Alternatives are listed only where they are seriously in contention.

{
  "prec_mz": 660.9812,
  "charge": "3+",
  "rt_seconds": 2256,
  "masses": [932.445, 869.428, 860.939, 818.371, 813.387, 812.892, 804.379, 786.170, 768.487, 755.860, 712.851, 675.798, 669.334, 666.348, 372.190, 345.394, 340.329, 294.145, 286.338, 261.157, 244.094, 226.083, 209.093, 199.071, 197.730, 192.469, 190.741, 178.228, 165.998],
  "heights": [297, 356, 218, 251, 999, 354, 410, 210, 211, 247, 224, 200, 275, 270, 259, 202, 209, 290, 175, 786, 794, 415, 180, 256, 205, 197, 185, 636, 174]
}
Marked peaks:
- y2 +NK, 261.16
- y5 +YIE, 666.35
- y7 +HE, 932.45
- y12^2+, 755.86
- y13^2+ +N, 812.89
- y14^2+ +I, 869.43
- b2 +EN, 244.09
- y3-18, 372.19
- y13-17^2+, 804.38
- b2-18, 226.08
Possible identities:
* ENINSSFEKHEYIENK 90%
Mods: none
Cleavages seen: 6 of 15
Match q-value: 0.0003
Protein: Structural maintenance of chromosomes protein 1, putative (PBANKA_0917500, A0A509APU6)
Species: Plasmodium berghei
Measured neutral mass: 1979.922 Da

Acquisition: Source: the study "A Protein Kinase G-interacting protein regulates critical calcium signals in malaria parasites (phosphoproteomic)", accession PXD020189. The sample originates from Plasmodium berghei ANKA. Recorded for this sample: strain: ANKA. Enzyme used for proteolysis: trypsin. Instrument of acquisition: Orbitrap Fusion Lumos.